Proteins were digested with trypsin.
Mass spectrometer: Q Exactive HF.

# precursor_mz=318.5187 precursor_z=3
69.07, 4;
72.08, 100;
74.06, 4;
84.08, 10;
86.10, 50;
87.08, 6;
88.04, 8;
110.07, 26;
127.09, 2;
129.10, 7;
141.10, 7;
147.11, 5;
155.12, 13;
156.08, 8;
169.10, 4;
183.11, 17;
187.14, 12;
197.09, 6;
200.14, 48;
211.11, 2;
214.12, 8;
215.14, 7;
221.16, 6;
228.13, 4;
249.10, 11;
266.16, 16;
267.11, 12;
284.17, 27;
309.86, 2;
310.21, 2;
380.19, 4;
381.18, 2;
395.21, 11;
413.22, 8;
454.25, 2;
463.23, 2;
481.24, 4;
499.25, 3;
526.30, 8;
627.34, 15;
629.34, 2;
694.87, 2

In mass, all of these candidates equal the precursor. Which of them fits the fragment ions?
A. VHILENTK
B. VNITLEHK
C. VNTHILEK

B.

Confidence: high
Peak labels:
* 72.08 = imm V
* 74.06 = y1 2+
* 84.08 = imm K-NH3
* 86.10 = imm L/I
* 110.07 = imm H
* 129.10 = y1-H2O
* 147.11 = y1
* 187.14 = int IT-CO
* 197.09 = b2-NH3
* 200.14 = int NI-CO
* 214.12 = b2
* 215.14 = int IT
* 228.13 = int NI
* 249.10 = int EH-H2O
* 266.16 = y2-H2O
* 267.11 = int EH
* 284.17 = y2
* 395.21 = y3-H2O
* 413.22 = y3
* 481.24 = int TLEH
* 526.30 = y4
* 627.34 = y5